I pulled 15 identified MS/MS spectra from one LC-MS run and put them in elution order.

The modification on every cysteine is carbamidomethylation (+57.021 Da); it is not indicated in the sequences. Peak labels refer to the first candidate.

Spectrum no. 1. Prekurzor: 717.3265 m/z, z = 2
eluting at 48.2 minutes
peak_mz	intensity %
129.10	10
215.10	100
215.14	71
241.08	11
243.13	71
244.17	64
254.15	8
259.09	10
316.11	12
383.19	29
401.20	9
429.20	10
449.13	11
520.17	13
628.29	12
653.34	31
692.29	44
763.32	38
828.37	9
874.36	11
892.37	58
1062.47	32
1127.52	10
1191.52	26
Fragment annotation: 244.17 is y2 +PK, 692.29 is y6, 763.32 is y7 +A, 892.37 is y8 +E, 1062.47 is y10 +GI, 1191.52 is y11 +E, 243.13 is b2 +IE, 429.20 is b4 +EG, 129.10 is y1-H2O, 628.29 is y6-CH4SO, 828.37 is y8-CH4SO, 874.36 is y8-H2O, 1127.52 is y11-CH4SO, 215.14 is a2, 401.20 is a4, 241.08 is int(EE-H2O), 259.09 is int(EE), 316.11 is int(EEG), 449.13 is int(GEM(ox)D)
Potential peptides:
1) IEEGIEAGEM(ox)DPK, probability 0.99
Bond coverage: 7 of 12

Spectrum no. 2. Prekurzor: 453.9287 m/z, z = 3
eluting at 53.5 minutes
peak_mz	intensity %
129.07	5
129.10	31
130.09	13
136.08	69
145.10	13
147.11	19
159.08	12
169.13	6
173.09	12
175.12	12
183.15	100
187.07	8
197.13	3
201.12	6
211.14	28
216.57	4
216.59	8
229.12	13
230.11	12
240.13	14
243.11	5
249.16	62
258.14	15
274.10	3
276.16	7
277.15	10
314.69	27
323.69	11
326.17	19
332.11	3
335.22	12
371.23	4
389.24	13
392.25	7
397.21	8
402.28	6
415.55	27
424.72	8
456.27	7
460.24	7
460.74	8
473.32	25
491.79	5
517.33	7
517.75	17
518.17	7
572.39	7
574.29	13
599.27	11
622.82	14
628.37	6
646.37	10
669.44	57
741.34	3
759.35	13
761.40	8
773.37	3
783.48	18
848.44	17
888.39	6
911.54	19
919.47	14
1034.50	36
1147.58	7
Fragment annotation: 175.12 is y1 +R, 402.28 is y3 +VK, 473.32 is y4 +A, 572.39 is y5 +V, 669.44 is y6 +P, 335.22 is y6 2+, 783.48 is y7 +N, 392.25 is y7 2+, 911.54 is y9 +GA, 456.27 is y9 2+, 491.79 is y10 2+ +A, 277.15 is b2 +YI, 249.16 is a2, 230.11 is int(TAG), 243.11 is int(GAN), 136.08 is imm. Y
Potential peptides:
1) YITAGANPVAVKR, probability 0.99
Bond coverage: 9 of 12

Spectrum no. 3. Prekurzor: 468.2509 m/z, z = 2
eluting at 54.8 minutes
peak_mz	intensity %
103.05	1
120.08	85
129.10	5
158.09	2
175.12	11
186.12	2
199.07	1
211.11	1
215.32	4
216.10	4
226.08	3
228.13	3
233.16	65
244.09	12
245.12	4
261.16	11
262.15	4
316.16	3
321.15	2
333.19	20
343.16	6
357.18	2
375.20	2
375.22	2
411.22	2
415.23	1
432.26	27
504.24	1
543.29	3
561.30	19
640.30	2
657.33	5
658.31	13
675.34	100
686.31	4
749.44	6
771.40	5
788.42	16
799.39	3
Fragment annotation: 175.12 is y1 +R, 262.15 is y2 +S, 333.19 is y3 +A, 432.26 is y4 +V, 561.30 is y5 +E, 675.34 is y6 +N, 788.42 is y7 +L, 261.16 is b2 +FL, 375.20 is b3 +N, 504.24 is b4 +E, 158.09 is y1-NH3, 245.12 is y2-NH3, 316.16 is y3-NH3, 415.23 is y4-NH3, 543.29 is y5-H2O, 658.31 is y6-NH3, 771.40 is y7-NH3, 233.16 is a2, 216.10 is int(NE-CO), 226.08 is int(NE-H2O), 228.13 is int(LN), 244.09 is int(NE), 343.16 is int(NEV), 357.18 is int(LNE), 120.08 is imm. F
Potential peptides:
1) FLNEVASR, probability 0.99
Bond coverage: 7 of 7

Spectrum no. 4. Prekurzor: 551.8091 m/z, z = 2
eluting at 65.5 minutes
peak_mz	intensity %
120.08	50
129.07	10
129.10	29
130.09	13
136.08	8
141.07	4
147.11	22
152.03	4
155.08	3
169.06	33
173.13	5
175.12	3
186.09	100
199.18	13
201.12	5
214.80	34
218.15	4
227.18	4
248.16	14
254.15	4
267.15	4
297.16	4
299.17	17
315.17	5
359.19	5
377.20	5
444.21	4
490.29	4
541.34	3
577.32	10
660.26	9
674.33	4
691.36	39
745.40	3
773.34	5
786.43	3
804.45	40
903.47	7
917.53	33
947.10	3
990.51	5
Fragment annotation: 147.11 is y1 +K, 248.16 is y2 +T, 377.20 is y3 +E, 490.29 is y4 +L, 577.32 is y5 +S, 691.36 is y6 +N, 804.45 is y7 +I, 917.53 is y8 +I, 186.09 is b2 +GQ, 299.17 is b3 +I, 129.10 is y1-H2O, 130.09 is y1-NH3, 359.19 is y3-H2O, 674.33 is y6-NH3, 786.43 is y7-H2O, 169.06 is b2-NH3, 173.13 is int(SL-CO), 199.18 is int(II-CO), 201.12 is int(SL), 227.18 is int(II), 297.16 is int(INS-H2O), 315.17 is int(INS), 444.21 is int(NSLE)
Potential peptides:
1) GQIINSLETK, probability 0.99
Bond coverage: 8 of 9

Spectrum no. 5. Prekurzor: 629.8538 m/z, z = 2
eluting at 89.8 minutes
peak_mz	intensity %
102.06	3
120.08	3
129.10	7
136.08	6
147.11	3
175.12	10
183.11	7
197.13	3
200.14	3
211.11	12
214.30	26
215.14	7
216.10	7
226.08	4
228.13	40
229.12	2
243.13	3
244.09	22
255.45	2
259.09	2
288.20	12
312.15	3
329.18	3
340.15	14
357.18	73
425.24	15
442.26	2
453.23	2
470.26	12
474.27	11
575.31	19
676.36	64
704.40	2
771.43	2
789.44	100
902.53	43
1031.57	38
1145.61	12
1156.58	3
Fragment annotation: 175.12 is y1 +R, 288.20 is y2 +I, 474.27 is y4 +GE, 575.31 is y5 +T, 676.36 is y6 +T, 789.44 is y7 +L, 902.53 is y8 +L, 1031.57 is y9 +E, 1145.61 is y10 +N, 228.13 is b2 +IN, 357.18 is b3 +E, 470.26 is b4 +L, 771.43 is y7-H2O, 211.11 is b2-NH3, 340.15 is b3-NH3, 453.23 is b4-NH3, 200.14 is a2, 329.18 is a3, 442.26 is a4, 197.13 is int(LT-H2O), 215.14 is int(LT), 216.10 is int(NE-CO), 226.08 is int(NE-H2O), 243.13 is int(EL), 244.09 is int(NE), 102.06 is imm. E
Potential peptides:
1) INELLTTGEIR, probability 0.99
Bond coverage: 9 of 10

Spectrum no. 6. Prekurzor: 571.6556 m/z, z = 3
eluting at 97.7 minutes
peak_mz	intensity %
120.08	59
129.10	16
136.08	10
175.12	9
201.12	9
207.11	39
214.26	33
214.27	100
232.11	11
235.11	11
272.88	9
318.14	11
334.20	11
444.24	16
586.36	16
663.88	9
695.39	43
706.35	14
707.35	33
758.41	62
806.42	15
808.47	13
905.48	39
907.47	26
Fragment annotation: 586.36 is y5, 758.41 is y7 +GD, 905.48 is y8 +F, 695.39 is b6, 808.47 is b7 +I, 129.10 is y1-H2O, 232.11 is a2, 120.08 is imm. F
Potential peptides:
1) CVKPPLIFGDVSRPK, probability 0.90
Bond coverage: 4 of 14

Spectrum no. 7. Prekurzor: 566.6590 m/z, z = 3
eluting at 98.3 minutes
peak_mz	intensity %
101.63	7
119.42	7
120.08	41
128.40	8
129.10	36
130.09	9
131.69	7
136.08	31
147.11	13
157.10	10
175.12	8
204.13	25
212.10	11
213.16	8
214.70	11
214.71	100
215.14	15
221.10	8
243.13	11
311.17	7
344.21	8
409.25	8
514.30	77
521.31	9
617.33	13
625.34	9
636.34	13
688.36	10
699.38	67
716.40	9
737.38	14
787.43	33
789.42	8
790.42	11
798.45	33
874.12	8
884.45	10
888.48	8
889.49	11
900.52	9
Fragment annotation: 147.11 is y1 +K, 204.13 is y2 +G, 514.30 is y5 +PNV, 699.38 is y7 +GQ, 798.45 is y8 +V, 617.33 is b5, 716.40 is b6 +V, 787.43 is b7 +A, 900.52 is b8 +L, 129.10 is y1-H2O, 130.09 is y1-NH3, 311.17 is int(PNV)
Potential peptides:
1) M(ox)KEIVVALVGQPNVGK, probability 0.99
Bond coverage: 8 of 15

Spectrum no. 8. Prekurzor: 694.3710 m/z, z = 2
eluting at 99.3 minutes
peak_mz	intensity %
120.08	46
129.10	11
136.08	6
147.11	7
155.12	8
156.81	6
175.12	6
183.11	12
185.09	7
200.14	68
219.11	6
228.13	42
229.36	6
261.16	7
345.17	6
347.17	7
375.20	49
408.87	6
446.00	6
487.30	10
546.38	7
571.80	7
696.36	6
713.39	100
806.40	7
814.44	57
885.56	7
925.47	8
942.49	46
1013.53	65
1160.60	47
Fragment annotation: 175.12 is y1 +R, 487.30 is y4 +AQL, 713.39 is y6 +PE, 814.44 is y7 +T, 942.49 is y8 +Q, 1013.53 is y9 +A, 1160.60 is y10 +F, 228.13 is b2 +NL, 375.20 is b3 +F, 696.36 is y6-NH3, 925.47 is y8-NH3, 571.80 is y10-H2O 2+, 200.14 is a2, 219.11 is int(FA), 261.16 is int(LF), 347.17 is int(FAQ), 120.08 is imm. F
Potential peptides:
1) NLFAQTPEAQLR, probability 0.99
Bond coverage: 7 of 11

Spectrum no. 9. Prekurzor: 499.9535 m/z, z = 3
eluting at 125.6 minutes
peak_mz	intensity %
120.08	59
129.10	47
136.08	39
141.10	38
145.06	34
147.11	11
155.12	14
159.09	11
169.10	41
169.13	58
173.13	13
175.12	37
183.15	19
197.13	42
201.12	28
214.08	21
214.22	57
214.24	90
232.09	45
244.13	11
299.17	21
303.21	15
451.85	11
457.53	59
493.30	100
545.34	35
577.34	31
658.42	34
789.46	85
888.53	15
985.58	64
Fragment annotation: 175.12 is y1 +R, 303.21 is y2 +K, 545.34 is y4 +LE, 658.42 is y5 +L, 789.46 is y6 +M, 888.53 is y7 +V, 985.58 is y8 +P, 493.30 is y8 2+, 577.34 is y10 2+ +PA, 145.06 is b2 +SG, 232.09 is b3 +S, 214.08 is b3-H2O, 141.10 is int(PA-CO), 169.10 is int(PA), 169.13 is int(PV-CO), 173.13 is int(SL-CO), 197.13 is int(PV), 201.12 is int(SL)
Potential peptides:
1) SGSLPAPVMLLEKR, probability 0.99
Bond coverage: 10 of 13

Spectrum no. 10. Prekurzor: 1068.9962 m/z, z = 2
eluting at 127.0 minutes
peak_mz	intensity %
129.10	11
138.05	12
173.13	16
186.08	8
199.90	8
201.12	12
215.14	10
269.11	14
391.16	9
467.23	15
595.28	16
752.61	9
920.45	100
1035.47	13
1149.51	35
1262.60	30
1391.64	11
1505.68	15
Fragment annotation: 467.23 is y3 +YER, 595.28 is y4 +Q, 920.45 is y7 +PLD, 1035.47 is y8 +D, 1149.51 is y9 +N, 1262.60 is y10 +L, 1391.64 is y11 +E, 1505.68 is y12 +N, 215.14 is a2, 391.16 is int(FNE)
Potential peptides:
1) EIANGFNELNDPLDQYER, probability 0.90
Bond coverage: 8 of 17

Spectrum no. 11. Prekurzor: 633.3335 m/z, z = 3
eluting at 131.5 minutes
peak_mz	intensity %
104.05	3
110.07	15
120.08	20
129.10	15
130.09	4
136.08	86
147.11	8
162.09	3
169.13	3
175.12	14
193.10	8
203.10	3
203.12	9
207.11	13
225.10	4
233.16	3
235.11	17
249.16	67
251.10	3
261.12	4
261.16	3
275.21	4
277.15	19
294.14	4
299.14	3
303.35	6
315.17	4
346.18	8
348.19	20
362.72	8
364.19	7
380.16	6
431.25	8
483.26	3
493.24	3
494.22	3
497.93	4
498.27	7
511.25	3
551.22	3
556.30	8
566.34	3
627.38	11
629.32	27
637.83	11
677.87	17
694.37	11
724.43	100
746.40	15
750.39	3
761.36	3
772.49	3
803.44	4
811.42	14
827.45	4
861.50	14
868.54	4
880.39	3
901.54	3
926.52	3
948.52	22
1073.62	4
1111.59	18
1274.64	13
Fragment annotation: 175.12 is y1 +R, 627.38 is y5, 724.43 is y6 +P, 362.72 is y6 2+, 861.50 is y7 +H, 431.25 is y7 2+, 948.52 is y8 +S, 1111.59 is y9 +Y, 556.30 is y9 2+, 1274.64 is y10 +Y, 637.83 is y10 2+, 694.37 is y11 2+ +I, 811.42 is y13 2+ +SF, 277.15 is b2 +LY, 364.19 is b3 +S, 511.25 is b4 +F, 346.18 is b3-H2O, 493.24 is b4-H2O, 249.16 is a2, 483.26 is a4, 207.11 is int(SF-CO), 225.10 is int(SH), 233.16 is int(FI-CO), 235.11 is int(SF), 251.10 is int(YS), 261.16 is int(FI), 348.19 is int(SFI), 551.22 is int(YYSH), 110.07 is imm. H, 120.08 is imm. F, 136.08 is imm. Y
Potential peptides:
1) LYSFIYYSHPPILER, probability 0.99
Bond coverage: 10 of 14

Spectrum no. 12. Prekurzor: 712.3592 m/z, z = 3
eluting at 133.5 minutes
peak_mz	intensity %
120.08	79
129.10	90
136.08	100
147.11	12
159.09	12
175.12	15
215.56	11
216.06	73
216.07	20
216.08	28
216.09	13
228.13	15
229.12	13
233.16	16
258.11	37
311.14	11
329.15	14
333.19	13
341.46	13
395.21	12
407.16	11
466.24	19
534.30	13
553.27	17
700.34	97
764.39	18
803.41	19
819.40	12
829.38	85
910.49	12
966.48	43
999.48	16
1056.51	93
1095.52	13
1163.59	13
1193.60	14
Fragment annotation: 175.12 is y1 +R, 395.21 is y3 +GY, 466.24 is y4 +A, 553.27 is y5 +S, 700.34 is y6 +F, 829.38 is y7 +E, 999.48 is y9 +GI, 1056.51 is y10 +G, 803.41 is b7, 966.48 is b8 +Y, 1193.60 is b11 +LGG, 233.16 is a2, 228.13 is int(LGG), 120.08 is imm. F, 136.08 is imm. Y
Potential peptides:
1) FLKPMGEYLGGIEFSAGYR, probability 0.99
Bond coverage: 11 of 18

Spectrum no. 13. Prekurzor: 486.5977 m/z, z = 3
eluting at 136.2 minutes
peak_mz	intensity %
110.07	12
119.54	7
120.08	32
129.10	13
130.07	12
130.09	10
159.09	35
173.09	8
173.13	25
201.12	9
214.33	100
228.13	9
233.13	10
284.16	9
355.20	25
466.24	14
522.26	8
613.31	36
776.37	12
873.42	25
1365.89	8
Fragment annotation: 466.24 is y4, 613.31 is y5 +F, 776.37 is y6 +Y, 873.42 is y7 +P, 201.12 is b2 +SI, 284.16 is b3-H2O, 355.20 is b4-H2O, 173.13 is a2, 173.09 is int(TA), 120.08 is imm. F
Potential peptides:
1) SITAIVPYFGYAR, probability 0.90
Bond coverage: 5 of 12

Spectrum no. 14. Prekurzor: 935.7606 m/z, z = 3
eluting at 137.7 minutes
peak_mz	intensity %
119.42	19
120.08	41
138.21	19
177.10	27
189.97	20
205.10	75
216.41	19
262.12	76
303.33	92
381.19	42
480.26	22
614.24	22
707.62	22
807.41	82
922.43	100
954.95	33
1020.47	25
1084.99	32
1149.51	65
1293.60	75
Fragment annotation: 807.41 is y7, 922.43 is y8 +D, 1293.60 is y11 +EEL, 954.95 is y18 2+, 1084.99 is y20 2+ +ME, 1149.51 is y21 2+ +E, 205.10 is b2 +GF, 262.12 is b3 +G, 177.10 is a2, 120.08 is imm. F
Potential peptides:
1) GFGFVEMESGADTAIEELDGKDFQGR, probability 0.90
Bond coverage: 8 of 25

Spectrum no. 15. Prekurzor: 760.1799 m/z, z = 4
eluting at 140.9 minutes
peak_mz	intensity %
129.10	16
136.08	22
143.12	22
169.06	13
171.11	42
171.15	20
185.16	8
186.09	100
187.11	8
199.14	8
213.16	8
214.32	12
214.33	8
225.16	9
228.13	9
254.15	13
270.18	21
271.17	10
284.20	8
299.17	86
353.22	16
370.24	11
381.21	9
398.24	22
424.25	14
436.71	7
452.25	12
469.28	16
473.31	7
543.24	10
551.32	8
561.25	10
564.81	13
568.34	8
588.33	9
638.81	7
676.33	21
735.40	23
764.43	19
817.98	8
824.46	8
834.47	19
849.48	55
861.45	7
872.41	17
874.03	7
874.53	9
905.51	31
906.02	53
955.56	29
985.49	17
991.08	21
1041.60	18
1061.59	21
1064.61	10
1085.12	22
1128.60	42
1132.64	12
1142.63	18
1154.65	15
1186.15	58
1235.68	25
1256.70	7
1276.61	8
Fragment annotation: 676.33 is y6, 861.45 is y8 +GK, 564.81 is y11 2+ +PVA, 1256.70 is y12 +K, 764.43 is y15 2+ +GTL, 849.48 is y17 2+ +GL, 906.02 is y18 2+ +L, 991.08 is y20 2+ +AV, 1041.60 is y21 2+ +T, 1085.12 is y22 2+ +S, 1142.63 is y23 2+ +D, 1186.15 is y24 2+ +S, 1235.68 is y25 2+ +V, 186.09 is b2 +AN, 299.17 is b3 +L, 398.24 is b4 +V, 469.28 is b5 +A, 568.34 is b6 +V, 955.56 is b20 2+, 129.10 is y1-H2O, 187.11 is y2-NH3, 1064.61 is y11-CH4SO, 874.03 is y18-CH4SO 2+, 169.06 is b2-NH3, 381.21 is b4-NH3, 452.25 is b5-NH3, 551.32 is b6-NH3, 271.17 is a3, 370.24 is a4, 143.12 is int(VA-CO), 171.11 is int(VA), 171.15 is int(VV-CO), 185.16 is int(LV-CO), 199.14 is int(VV), 213.16 is int(LV), 228.13 is int(NL), 270.18 is int(VAV), 284.20 is int(LVA), 874.53 is y18-CH4SO 2+ iso1
Potential peptides:
1) ANLVAVVSDSTAVLGLGTLKPVAGKPVM(ox)EGK, probability 0.99
Bond coverage: 17 of 30

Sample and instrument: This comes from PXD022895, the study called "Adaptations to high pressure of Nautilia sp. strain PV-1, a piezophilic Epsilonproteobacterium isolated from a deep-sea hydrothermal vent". Species sampled: Nautilia sp. PV-1. Cells lysed in Laemmli buffer with sonication and urea, SDS-PAGE gel bands trypsin-digested, peptides desalted on a precolumn and separated on a 75 µm nano column; label-free spectral counting on Q Exactive HF with nanoelectrospray. Sample details: strain: PV-1; material: cells; genome: NZ_CP026530. Peptides were produced with trypsin as the protease. Acquisition was done on Q Exactive HF.